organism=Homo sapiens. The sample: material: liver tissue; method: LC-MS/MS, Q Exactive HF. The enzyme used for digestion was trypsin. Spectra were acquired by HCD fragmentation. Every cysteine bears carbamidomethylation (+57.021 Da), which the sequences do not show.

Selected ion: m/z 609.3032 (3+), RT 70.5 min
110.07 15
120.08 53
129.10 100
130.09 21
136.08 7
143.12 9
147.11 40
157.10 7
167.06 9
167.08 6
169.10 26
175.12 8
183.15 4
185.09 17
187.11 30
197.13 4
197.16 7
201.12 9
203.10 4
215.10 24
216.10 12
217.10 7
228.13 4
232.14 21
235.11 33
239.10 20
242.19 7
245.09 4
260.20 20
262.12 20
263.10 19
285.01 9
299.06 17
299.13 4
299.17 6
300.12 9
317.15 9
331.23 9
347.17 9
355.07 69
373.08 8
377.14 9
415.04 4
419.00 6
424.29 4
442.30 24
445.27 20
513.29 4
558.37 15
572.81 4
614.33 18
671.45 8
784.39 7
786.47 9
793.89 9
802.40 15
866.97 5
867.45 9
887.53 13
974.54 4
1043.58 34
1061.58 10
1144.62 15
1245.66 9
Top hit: [+43.0058]-LDFNTMSSTDLLNALK, firm, 99%
Modified residues: carbamylation on the N-terminus; Monoisotopic mass: 1824.8928 Da; Mass error: -2.7 ppm; Intensity explained: 39%; Backbone bonds with an ion: 11 of 15; Order taken from the database: D2-M6
Fragment ions:
ion	m/z
imm(F)	120.08
a1	129.10
y1-17	130.09
y1	147.11
b1	157.10
y2-18	242.19
y2	260.20
int LNA	299.17
y3	331.23
int DFN	377.14
y4	445.27
y5	558.37
y6	671.45
y7	786.47
y8	887.53
y9	974.54
y10-18	1043.58
y10	1061.58